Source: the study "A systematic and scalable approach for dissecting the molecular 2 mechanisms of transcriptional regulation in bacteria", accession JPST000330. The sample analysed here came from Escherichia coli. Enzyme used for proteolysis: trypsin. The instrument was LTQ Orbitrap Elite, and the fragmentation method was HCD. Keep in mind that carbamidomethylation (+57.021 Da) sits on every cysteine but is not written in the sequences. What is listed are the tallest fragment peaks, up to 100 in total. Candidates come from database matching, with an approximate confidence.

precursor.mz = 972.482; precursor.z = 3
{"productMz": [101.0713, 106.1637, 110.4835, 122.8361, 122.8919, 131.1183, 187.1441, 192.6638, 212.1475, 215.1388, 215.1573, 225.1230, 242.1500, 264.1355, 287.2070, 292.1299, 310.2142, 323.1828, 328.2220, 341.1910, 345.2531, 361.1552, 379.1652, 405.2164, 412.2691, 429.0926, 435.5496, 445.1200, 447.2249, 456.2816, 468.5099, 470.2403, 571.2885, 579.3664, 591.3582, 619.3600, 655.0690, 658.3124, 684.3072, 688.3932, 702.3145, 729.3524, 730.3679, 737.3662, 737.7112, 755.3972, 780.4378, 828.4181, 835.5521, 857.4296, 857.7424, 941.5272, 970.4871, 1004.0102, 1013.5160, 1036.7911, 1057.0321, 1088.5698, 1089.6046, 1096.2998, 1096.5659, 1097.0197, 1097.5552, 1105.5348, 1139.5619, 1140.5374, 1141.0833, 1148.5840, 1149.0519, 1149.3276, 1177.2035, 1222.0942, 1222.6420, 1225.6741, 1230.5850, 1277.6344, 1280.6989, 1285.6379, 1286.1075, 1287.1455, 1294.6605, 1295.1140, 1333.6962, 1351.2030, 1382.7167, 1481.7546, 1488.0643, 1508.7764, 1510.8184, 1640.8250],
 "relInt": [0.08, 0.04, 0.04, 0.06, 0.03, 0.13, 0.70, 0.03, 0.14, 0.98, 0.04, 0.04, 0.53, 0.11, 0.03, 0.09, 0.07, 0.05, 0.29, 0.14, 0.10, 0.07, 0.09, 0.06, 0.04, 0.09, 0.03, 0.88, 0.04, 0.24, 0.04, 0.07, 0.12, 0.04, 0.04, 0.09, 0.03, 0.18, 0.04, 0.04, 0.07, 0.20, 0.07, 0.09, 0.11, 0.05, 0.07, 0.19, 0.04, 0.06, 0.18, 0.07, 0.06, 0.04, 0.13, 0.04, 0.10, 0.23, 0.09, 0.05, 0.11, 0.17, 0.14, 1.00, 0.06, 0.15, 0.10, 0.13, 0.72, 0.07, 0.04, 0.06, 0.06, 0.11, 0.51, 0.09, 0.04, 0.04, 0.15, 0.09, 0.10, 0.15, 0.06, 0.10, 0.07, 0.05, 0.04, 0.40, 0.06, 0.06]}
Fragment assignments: 212.1475 = y2; 341.1910 = y3; 470.2403 = y4; 571.2885 = y5; 658.3124 = y6; 729.3524 = y7; 828.4181 = y8; 1088.5698 = y10; 1508.7764 = y13; 1105.5348 = y20++; 1149.0519 = y21++; 1230.5850 = y22++; 215.1388 = b2; 328.2220 = b3; 456.2816 = b4; 323.1828 = y3-H2O; 1097.0197 = y20-NH3++; 1140.5374 = y21-NH3++; 1286.1075 = y23-NH3++; 310.2142 = b3-H2O; 187.1441 = a2; 242.1500 = int(LQ); 264.1355 = int(QY-CO); 292.1299 = int(QY); 405.2164 = int(LQY); 101.0713 = imm Q
Candidate: TLLQYSPSSTNSQPWHFIVASTEEGK(+8.01)
Confidence: 0.99
Modified residues: a heavy SILAC label on K26
Bond coverage: 14 of 25
Observed mass: 2914.424 Da